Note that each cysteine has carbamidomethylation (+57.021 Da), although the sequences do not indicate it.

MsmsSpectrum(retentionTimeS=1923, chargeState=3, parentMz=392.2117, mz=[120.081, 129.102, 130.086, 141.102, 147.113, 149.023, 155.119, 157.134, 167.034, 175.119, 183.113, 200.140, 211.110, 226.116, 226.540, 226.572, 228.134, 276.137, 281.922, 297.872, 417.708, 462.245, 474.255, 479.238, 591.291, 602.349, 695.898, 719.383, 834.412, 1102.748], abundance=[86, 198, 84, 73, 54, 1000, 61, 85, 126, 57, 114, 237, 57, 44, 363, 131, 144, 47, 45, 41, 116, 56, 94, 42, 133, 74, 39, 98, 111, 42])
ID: NIIDKETWR
Assignment confidence: 0.99
Alternatives: none in contention
Elemental formula: C52H83N15O16; Share of listed intensity explained: 29%; Bonds covered: 6 of 8; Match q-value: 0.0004; Observed mass: 1173.613 Da; Residues whose order the peaks leave open: N1-I2, T7-W8
Fragment ions: y1+ at 175.119; y3+ at 462.245; y4+ at 591.291; y5+ at 719.383; y6+ at 834.412; y6++ at 417.708; y7++ at 474.255; b2+ at 228.134; b2-NH3+ at 211.110; a2+ at 200.140

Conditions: organism=Fomitopsis pinicola. Digestion of the proteins employed trypsin. Which instrument? Orbitrap Exploris 480.